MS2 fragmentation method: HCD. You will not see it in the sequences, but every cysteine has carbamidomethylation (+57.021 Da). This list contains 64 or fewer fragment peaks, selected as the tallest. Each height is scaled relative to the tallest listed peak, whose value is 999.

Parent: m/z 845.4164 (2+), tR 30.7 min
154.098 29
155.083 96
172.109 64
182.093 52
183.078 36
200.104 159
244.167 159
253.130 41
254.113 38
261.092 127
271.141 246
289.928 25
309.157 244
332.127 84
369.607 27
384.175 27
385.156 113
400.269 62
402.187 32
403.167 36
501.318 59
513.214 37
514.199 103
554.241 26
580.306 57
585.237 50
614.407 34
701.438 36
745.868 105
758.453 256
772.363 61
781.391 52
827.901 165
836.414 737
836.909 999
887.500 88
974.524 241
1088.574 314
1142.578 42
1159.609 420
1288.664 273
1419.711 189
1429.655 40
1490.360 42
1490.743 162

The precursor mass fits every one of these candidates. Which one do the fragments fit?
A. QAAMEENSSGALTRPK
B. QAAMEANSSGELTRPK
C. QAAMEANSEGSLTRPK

Pick C, QAAMEANSEGSLTRPK.

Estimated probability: 99%
Explained peaks: 244.17 y2+, 400.27 y3+, 501.32 y4+, 614.41 y5+, 701.44 y6+, 758.45 y7+, 887.50 y8+, 974.52 y9+, 1088.57 y10+, 1159.61 y11+, 580.31 y11++, 1288.66 y12+, 1419.71 y13+, 1490.74 y14+, 745.87 y14++, 781.39 y15++, 200.10 b2+, 271.14 b3+, 402.19 b4+, 772.36 b15++, 1142.58 y11-NH3+, 182.09 b2-H2O+, 183.08 b2-NH3+, 253.13 b3-H2O+, 254.11 b3-NH3+, 384.18 b4-H2O+, 385.16 b4-NH3+, 513.21 b5-H2O+, 514.20 b5-NH3+, 585.24 b6-NH3+, 1429.66 b14-NH3+, 172.11 a2+, 836.41 parent-H2O++, 836.91 parent-NH3++, 261.09 int(ME), 332.13 int(AME), 403.17 int(AAME)